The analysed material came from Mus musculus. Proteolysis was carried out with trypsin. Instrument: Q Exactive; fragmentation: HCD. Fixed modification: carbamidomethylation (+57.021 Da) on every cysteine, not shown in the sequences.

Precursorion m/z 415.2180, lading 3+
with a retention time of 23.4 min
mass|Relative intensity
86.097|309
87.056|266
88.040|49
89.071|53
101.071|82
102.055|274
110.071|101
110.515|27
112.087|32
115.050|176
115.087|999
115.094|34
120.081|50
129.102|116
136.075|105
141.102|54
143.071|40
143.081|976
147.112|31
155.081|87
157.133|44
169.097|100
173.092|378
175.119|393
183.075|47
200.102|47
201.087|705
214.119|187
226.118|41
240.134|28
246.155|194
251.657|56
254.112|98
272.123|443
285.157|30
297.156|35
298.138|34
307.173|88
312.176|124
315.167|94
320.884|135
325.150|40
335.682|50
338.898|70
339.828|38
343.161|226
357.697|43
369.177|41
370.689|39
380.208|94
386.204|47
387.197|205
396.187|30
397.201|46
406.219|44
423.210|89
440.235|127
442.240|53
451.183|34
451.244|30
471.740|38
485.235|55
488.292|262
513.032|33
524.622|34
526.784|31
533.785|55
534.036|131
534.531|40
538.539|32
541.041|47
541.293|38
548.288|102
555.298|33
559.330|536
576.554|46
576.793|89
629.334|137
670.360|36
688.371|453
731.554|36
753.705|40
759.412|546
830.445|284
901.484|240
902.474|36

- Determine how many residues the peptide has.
  It has 12 residues.

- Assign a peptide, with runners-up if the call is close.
  AAAEAAAEAK[GG]AR
Assignment confidence: confident

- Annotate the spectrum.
  102.055 imm(E), 112.087 imm(R-NH3), 115.087 a2, 143.081 b2, 173.092 int. AE-CO, 175.119 y1, 183.075 int. AE-H2O, 201.087 int. AE, 214.119 b3, 246.155 y2, 254.112 int. AAE-H2O, 272.123 int. AAE, 315.167 a4, 325.150 b4-H2O, 335.682 y5-H2O 2+, 343.161 b4, 380.208 y6 2+, 396.187 b5-H2O, 442.240 y8-H2O 2+, 451.244 y8 2+, 485.235 b6, 488.292 y3, 559.330 y4, 670.360 y5-H2O, 688.371 y5, 759.412 y6, 830.445 y7, 901.484 y8

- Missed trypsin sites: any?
  None present.